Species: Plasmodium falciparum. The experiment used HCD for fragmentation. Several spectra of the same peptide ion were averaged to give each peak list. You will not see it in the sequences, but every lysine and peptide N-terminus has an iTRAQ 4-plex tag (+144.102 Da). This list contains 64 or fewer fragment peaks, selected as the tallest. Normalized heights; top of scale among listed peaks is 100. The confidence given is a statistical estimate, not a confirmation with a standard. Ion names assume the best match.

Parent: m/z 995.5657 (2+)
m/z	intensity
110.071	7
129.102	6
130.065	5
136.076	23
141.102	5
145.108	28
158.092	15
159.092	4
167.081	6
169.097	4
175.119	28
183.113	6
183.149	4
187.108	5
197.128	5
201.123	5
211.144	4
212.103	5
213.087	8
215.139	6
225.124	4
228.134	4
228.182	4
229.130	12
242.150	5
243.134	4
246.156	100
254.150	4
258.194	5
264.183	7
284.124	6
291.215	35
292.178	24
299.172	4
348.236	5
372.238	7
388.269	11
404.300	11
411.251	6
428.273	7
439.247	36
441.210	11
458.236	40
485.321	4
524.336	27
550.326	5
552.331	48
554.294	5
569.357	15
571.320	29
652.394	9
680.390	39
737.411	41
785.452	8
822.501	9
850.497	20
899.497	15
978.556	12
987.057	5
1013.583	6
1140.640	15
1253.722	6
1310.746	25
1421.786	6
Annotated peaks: 145.11 = cleaved tag; 158.09 = y1-NH3+; 175.12 = y1+; 183.15 = internal-LP-CO; 197.13 = internal-TI-H2O; 211.14 = internal-LP; 213.09 = internal-PD; 215.14 = internal-TI; 228.13 = internal-LN; 229.13 = y2-NH3+; 242.15 = internal-LQ; 246.16 = y2+; 264.18 = a1+; 284.12 = internal-PDA; 292.18 = b1+; 299.17 = internal-LQG; 411.25 = a2+; 439.25 = b2+; 441.21 = y4-NH3+; 458.24 = y4+; 524.34 = a3+; 552.33 = b3+; 554.29 = y5-NH3+; 571.32 = y5+; 652.39 = a4+; 680.39 = b4+; 737.41 = b5+; 785.45 = y7+; 822.50 = a6+; 850.50 = b6+; 899.50 = y8+; 978.56 = b7+; 987.06 = precursor-NH3++; 1140.64 = y10+; 1253.72 = y11+; 1310.75 = y12+; 1421.79 = y13-NH3+
Leading candidate: FFLQGIQLNTILPDAR (99%)
Chemical formula: C90[13C]3H148N23[15N]O24
Theoretical neutral mass: 1989.1169 Da
Cleavages seen: 13 of 15